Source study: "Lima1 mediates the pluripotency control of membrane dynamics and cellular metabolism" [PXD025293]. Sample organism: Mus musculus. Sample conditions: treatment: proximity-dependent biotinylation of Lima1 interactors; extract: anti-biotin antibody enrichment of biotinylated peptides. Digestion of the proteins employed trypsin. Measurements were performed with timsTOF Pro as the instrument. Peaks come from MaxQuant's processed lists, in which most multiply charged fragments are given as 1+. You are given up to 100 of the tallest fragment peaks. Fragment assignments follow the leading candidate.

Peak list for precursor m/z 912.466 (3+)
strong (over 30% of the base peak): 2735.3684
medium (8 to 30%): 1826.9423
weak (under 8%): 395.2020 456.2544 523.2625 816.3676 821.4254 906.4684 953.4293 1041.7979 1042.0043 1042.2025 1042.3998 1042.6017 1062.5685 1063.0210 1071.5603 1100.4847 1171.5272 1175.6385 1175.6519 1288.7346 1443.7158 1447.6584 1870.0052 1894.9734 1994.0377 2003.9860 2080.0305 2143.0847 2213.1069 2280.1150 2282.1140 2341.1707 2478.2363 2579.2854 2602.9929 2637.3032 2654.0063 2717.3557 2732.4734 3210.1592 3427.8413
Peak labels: [(456.2544, "y4"), (816.3676, "y7 +C(+57.02)AE"), (953.4293, "y8 +H"), (1100.4847, "y9 +F"), (1171.5272, "y10 +A"), (1447.6584, "y12 +FE"), (2213.1069, "y19"), (2341.1707, "y20 +Q"), (2478.2363, "y21 +H"), (2579.2854, "y22 +T"), (395.2020, "b4"), (523.2625, "b5 +Q"), (821.4254, "b8 +AQV"), (1062.5685, "b10 +LQ"), (1175.6519, "b11 +L"), (1288.7346, "b12 +L"), (2080.0305, "b18"), (2280.1150, "b20 +AE"), (1063.0210, "y18-NH3++"), (906.4684, "precursor-H2O+++"), (2735.3684, "precursor")]
Best candidate: VGTHQAQVLQLLFEAFHC(+57.02)AEPPSR 0.99
Mods: carbamidomethylation on C18; Formula: C122H187N35O35S; Calculated mass: 2734.3650 Da; Share of listed intensity explained: 76%; Bonds covered: 14 of 23; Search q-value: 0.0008; Protein's organism: Mus musculus